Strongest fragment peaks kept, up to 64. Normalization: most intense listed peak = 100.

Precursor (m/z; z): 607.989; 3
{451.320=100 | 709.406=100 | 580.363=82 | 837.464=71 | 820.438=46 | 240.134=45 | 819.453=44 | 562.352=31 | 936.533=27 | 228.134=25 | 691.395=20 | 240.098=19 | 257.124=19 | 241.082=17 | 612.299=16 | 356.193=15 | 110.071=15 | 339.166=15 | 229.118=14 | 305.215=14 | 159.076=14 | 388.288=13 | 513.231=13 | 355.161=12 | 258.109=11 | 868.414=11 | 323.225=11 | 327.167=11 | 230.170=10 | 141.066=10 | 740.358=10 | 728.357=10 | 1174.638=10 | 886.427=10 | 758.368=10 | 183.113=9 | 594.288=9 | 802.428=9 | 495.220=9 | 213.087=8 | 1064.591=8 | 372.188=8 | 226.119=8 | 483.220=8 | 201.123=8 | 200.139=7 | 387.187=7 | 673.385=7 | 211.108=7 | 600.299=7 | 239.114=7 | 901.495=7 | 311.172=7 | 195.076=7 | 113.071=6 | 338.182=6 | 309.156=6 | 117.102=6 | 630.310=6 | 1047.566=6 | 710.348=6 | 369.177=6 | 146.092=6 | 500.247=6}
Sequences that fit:
#1 GTVEGSVQQVQEEK[+304.2071] (near certain, 99%)
PTMs: a TMTpro tag on K14
Theoretical neutral mass: 1820.9441 Da
Intensity explained: 78%
Measured neutral mass: 1820.945 Da
Explained peaks: 141.066 is b2-H2O+, 159.076 is b2+, 183.113 is int. TV-H2O, 200.139 is int. VQ-CO, 201.123 is int. TV, 211.108 is int. VE-H2O, 228.134 is int. VQ, 229.118 is int. VE, 240.098 is int. QE-H2O, 240.134 is b3-H2O+, 257.124 is int. QQ, 258.109 is int. QE, 305.215 is tag ion, 356.193 is int. VQQ, 369.177 is b4-H2O+, 372.188 is int. GSVQ, 387.187 is b4+, 451.320 is y1+, 513.231 is b6-H2O+, 562.352 is y2-H2O+, 580.363 is y2+, 612.299 is b7-H2O+, 630.310 is b7+, 691.395 is y3-H2O+, 709.406 is y3+, 740.358 is b8-H2O+, 758.368 is b8+, 819.453 is y4-H2O+, 820.438 is y4-NH3+, 837.464 is y4+, 868.414 is b9-H2O+, 886.427 is b9+, 936.533 is y5+, 1047.566 is y6-NH3+, 1064.591 is y6+, 1174.638 is y7-H2O+

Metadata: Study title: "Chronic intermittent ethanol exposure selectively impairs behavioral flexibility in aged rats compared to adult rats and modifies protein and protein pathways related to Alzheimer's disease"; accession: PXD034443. Sample source (organism): Rattus norvegicus. Recorded for this sample: material: hippocampus; time: young adult (8 weeks old at start); tmt mix: ethanol gavage and water gavage rats; fraction: 2. Digestion was done with trypsin. The spectra were recorded on Q Exactive HF.